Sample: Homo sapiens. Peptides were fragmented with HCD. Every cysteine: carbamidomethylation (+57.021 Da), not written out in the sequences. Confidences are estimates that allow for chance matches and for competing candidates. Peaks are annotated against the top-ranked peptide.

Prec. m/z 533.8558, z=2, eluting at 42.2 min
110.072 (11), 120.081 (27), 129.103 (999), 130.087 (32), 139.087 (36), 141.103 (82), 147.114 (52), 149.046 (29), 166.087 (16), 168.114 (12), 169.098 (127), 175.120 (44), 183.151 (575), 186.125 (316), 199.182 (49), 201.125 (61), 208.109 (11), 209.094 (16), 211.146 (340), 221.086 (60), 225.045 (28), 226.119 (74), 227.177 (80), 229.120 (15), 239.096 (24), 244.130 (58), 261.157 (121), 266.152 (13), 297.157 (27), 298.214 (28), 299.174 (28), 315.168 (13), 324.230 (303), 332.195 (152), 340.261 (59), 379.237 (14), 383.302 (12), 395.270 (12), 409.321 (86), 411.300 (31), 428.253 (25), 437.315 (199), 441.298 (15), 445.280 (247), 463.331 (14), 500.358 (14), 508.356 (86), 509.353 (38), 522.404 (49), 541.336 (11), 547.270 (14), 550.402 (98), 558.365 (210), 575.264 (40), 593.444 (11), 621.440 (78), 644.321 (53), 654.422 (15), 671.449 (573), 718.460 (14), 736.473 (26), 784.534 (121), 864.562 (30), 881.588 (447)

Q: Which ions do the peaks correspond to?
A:
129.10 y1-18
183.15 int. PI-28
671.45 y6
881.59 y8
211.15 int. PI
186.13 b2
324.23 int. PIL
445.28 y4
558.37 y5
437.32 int. PILI
332.20 y3
169.10 b2-17
784.53 y7
261.16 y2
550.40 int. PILIL
227.18 int. IL
621.44 int. PILILA
340.26 int. ILI
244.13 y2-17
147.11 y1
199.18 int. IL-28
509.35 b5
130.09 y1-17
411.30 int. LILA
864.56 y8-17
298.21 int. ILA
299.17 int. LAN
428.25 y4-17
654.42 y6-17
441.30 y8^2
379.24 b4-17
266.15 b3-17
315.17 y3-17
168.11 b2-18
395.27 b8-17^2
541.34 y5-17

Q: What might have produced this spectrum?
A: GKPILILANK
Probability correct: 99%

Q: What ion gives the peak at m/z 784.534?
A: The signal at m/z 784.534 corresponds to y7, namely the last 7 residues (ILILANK), charge 1+.

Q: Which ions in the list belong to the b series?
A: b2 and b5.

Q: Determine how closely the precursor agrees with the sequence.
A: Calculation gives m/z 533.8528, hence an error of +5.6 ppm.